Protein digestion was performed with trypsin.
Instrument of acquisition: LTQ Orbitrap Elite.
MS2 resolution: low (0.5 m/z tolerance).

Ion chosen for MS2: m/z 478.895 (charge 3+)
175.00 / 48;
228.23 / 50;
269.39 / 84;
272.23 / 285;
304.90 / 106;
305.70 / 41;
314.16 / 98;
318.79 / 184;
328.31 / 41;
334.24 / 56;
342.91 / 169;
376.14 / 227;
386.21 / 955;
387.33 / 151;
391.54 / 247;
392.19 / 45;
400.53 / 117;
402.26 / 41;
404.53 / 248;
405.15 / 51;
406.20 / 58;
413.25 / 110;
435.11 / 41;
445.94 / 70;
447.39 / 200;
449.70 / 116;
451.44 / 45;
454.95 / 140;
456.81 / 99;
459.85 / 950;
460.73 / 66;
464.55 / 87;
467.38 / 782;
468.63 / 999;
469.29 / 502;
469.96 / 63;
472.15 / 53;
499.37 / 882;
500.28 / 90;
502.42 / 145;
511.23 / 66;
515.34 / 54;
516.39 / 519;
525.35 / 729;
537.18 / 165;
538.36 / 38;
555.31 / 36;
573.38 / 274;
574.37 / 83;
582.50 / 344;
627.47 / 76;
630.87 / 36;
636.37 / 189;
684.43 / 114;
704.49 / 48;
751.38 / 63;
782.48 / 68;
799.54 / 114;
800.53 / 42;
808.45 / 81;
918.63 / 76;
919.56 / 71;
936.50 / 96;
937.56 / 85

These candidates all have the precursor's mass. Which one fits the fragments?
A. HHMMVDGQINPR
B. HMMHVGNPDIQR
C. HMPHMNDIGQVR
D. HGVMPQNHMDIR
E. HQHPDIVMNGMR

Answer: A
In terms of matched b and y ions, the counts are 26 for A, 10 for B, 4 for C, 6 for D and 8 for E.

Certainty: firm
Peak labels:
269.39 b4^2
272.23 y2
318.79 b5^2
342.91 y6^2
376.14 b6^2
386.21 y3
387.33 y3 M+1
400.53 y7^2
406.20 b3
449.70 y8^2
459.85 b8-18^2
468.63 b8^2
499.37 y4
500.28 y4 M+1
515.34 y9^2
516.39 b9-18^2
525.35 b9^2
537.18 b4
538.36 b4 M+1
573.38 b10-18^2
582.50 b10^2
627.47 y5
630.87 b11^2
636.37 b5
684.43 y6
751.38 b6
799.54 y7
800.53 y7 M+1
808.45 b7
936.50 b8